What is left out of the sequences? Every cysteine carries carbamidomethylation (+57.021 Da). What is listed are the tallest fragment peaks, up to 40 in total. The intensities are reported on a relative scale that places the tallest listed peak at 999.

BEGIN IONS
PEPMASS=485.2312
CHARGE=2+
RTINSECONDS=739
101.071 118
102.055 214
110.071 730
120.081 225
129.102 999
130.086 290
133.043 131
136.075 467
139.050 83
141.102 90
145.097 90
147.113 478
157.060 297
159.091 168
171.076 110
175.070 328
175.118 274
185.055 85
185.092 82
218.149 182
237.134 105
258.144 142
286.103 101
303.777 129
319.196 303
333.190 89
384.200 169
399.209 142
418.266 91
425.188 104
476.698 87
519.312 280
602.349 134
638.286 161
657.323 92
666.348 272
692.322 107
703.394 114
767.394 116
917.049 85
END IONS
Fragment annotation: y1 +K at 147.113 | y2 +A at 218.149 | y3 +T at 319.196 | y4 +V at 418.266 | y5 +T at 519.312 | y6 +M(ox) at 666.348 | y7 +T at 767.394 | y7++ at 384.200 | y1-H2O at 129.102 | y1-NH3 at 130.086 | y6-CH4SO at 602.349 | y7-CH4SO at 703.394 | b2-H2O at 185.055 | b3-H2O at 286.103 | a2 at 175.070
Call: DSTM(ox)TVTAK, probability 0.99
Modified residues: oxidation on M4
Formula: C38H68N10O17S
Precursor error: -0.6 ppm
Bonds covered: 7 of 8
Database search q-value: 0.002
From protein: HIV Tat-specific factor 1-like (LOC116301984, A0A6P8IJX9)
Residues the ladder does not order: D1-S2

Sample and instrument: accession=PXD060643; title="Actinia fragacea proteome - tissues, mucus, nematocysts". Organism of origin: Actinia fragacea. Recorded for this sample: extract: SDT buffer protein extract, trypsin digest. The proteins underwent trypsin digestion. Which instrument and fragmentation? Q Exactive HF and HCD.